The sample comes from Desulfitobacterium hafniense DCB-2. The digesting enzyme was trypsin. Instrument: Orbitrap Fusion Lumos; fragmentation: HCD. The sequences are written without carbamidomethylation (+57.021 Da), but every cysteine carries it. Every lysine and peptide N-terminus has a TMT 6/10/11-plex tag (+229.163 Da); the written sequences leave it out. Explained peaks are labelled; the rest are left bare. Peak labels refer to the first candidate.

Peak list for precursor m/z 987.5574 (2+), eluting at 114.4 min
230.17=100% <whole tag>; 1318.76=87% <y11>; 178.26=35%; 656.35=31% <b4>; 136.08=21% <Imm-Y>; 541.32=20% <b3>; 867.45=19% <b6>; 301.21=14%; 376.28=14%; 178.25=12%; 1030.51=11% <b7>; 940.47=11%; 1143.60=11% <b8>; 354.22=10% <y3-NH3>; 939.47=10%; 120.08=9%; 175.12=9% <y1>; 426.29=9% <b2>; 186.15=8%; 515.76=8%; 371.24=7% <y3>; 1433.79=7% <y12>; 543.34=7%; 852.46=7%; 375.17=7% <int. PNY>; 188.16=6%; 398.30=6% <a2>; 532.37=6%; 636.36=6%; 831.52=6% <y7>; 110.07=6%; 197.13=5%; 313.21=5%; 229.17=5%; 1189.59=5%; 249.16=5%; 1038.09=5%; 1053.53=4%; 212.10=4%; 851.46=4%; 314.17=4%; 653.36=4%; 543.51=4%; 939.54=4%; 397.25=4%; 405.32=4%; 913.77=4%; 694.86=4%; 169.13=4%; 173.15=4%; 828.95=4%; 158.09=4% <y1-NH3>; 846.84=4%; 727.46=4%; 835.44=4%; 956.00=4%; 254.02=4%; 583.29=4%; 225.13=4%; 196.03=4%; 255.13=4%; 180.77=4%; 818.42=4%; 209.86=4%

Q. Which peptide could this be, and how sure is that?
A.
1) PVDDPNYLYLALPVR: high, 99%

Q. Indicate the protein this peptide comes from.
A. Beta sliding clamp (Dhaf_0002, B8FXW7), residues 351 to 365.

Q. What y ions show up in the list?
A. y1, y3, y7, y11 and y12.

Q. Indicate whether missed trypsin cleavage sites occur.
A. No, none.